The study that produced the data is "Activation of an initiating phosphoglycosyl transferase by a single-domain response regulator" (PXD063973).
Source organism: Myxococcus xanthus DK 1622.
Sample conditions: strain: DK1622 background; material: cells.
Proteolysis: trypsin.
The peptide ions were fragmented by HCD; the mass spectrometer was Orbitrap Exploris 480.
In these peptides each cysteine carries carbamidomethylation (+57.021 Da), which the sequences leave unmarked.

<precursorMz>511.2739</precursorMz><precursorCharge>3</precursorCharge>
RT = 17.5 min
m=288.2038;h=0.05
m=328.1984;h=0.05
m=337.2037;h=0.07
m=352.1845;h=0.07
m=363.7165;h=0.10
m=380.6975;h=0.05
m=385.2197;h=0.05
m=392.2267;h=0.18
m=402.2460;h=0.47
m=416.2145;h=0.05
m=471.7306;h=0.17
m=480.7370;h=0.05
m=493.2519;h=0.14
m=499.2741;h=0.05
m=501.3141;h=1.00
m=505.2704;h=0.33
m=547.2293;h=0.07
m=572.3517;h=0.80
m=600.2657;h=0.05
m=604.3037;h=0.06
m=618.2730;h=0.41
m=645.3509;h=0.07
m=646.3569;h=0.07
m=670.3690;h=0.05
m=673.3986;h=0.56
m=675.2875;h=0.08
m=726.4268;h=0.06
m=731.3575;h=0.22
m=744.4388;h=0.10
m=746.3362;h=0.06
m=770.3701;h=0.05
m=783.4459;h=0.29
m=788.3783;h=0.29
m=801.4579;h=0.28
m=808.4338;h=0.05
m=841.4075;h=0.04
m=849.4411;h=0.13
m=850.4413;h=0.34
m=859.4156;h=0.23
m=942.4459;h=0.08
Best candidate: SSDKEALGATAVNIR 0.99
Formula: C63H110N20O24 | Precursor mass error: -0.2 ppm | Share of listed intensity explained: 82% | Bonds covered: 8 of 14 | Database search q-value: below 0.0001 | Taxon: Myxococcus xanthus
Peak labels: y2 (288.2038), y6-18^2 (328.1984), y6^2 (337.2037), y7-18^2 (363.7165), y3-17 (385.2197), y8-18^2 (392.2267), y3 (402.2460), b10-18^2 (471.7306), b10^2 (480.7370), y4 (501.3141), precursor-18^3 (505.2704), y5 (572.3517), b6-18 (600.2657), b6 (618.2730), y13-18^2 (670.3690), y6 (673.3986), y7-18 (726.4268), b7 (731.3575), y7 (744.4388), b8-18 (770.3701), y8-18 (783.4459), b8 (788.3783), y8 (801.4579), b9-18 (841.4075), b9 (859.4156), b10-18 (942.4459)